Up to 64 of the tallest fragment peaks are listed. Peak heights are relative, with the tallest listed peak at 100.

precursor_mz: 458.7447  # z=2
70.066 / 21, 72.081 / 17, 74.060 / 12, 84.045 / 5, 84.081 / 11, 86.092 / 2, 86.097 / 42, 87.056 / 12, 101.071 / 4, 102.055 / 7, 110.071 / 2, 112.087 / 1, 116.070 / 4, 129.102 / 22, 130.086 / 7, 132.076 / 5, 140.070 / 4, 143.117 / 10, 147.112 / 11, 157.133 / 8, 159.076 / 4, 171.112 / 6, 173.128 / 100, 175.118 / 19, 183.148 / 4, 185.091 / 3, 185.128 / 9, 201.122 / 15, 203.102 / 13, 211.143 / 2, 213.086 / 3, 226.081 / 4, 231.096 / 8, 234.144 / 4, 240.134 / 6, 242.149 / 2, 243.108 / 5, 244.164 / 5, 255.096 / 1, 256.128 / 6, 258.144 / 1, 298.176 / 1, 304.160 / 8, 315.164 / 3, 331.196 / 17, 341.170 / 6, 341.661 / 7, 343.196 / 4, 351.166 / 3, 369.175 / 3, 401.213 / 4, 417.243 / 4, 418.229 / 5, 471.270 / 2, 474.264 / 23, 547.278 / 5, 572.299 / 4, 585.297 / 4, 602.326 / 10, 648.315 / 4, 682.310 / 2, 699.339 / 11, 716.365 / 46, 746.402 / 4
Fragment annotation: 175.12 is y1, 304.16 is y2, 417.24 is y3, 474.26 is y4, 602.33 is y5, 716.37 is y6, 201.12 is b2, 315.16 is b3, 585.30 is y5-NH3, 699.34 is y6-NH3, 173.13 is a2, 143.12 is internal GL-CO, 171.11 is internal GL, 243.11 is internal NQ, 84.05 is immonium E-H2O, 86.10 is immonium L/I, 87.06 is immonium N, 101.07 is immonium Q, 102.06 is immonium E, 112.09 is immonium R-NH3
Top candidate: SINQGLER [99%]
Molecular formula: C37H65N13O14
Calculated mass: 915.4774 Da
Precursor error: -2.8 ppm
Intensity explained: 55%
Bond coverage: 6 of 7
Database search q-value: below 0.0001
Observed mass: 915.475 Da
Stretches of unproven order: S1-I2

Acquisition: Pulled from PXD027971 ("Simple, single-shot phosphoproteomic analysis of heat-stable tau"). Organisms in this study: Macaca mulatta and Rattus norvegicus. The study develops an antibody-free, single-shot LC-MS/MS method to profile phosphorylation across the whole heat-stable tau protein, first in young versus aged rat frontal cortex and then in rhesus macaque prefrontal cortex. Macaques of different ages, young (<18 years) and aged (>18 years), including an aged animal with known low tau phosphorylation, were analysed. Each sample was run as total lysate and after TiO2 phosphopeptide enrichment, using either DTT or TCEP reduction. The sample: material: dorsolateral prefrontal cortex; time: 25.3 years of age; age group: aged; extract: heat-stable fraction, total lysate (unenriched). Digestion protease: trypsin. Source instrument: Q Exactive.